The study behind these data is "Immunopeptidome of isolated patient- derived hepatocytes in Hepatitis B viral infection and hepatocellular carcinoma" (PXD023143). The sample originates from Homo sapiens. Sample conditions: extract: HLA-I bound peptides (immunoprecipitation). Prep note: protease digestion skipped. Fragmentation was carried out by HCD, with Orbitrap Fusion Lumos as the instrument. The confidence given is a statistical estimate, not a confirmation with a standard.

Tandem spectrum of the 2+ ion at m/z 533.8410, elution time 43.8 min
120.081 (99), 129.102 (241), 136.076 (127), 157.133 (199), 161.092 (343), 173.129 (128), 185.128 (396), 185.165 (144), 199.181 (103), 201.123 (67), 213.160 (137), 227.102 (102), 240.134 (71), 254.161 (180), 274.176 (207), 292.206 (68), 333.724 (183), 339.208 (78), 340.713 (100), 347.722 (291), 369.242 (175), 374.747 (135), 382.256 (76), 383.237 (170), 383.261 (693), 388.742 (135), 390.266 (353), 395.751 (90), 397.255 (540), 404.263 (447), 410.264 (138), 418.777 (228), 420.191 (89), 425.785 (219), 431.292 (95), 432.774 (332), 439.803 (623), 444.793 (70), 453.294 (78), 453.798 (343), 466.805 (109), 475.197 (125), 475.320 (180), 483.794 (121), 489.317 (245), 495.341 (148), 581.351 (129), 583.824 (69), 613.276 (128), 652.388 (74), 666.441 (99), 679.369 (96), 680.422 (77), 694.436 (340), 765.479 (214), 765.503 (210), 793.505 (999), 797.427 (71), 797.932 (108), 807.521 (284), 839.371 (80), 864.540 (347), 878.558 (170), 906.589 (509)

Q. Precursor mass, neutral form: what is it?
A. Subtract 1.00728 from the m/z and multiply the result by 2: 1065.667 Da.

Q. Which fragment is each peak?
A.
| m/z | ion |
|---|---|
| 161.092 | y2 |
| 254.161 | b2 |
| 274.176 | y3 |
| 339.208 | b6-NH3^2 |
| 347.722 | b6^2 |
| 382.256 | b3 |
| 388.742 | b7-NH3^2 |
| 397.255 | b7^2 |
| 444.793 | b8-H2O^2 |
| 453.294 | b4 |
| 453.798 | b8^2 |
| 489.317 | b9^2 |
| 581.351 | b5 |
| 666.441 | a6 |
| 694.436 | b6 |
| 793.505 | b7 |
| 906.589 | b8 |

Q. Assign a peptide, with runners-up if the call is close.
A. RPKAQLVLAA (prob. 0.99)

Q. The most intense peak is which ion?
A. At m/z 793.505 the ion is b7, which denotes the first 7 residues (RPKAQLV), charge 1+.

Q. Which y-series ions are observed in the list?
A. y2 and y3.

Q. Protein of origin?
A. Inverted formin-2 (INF2, Q27J81), residues 735 to 744.

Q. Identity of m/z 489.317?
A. m/z 489.317 is identified as b9^2, representing the first 9 residues (RPKAQLVLA), charge 2+.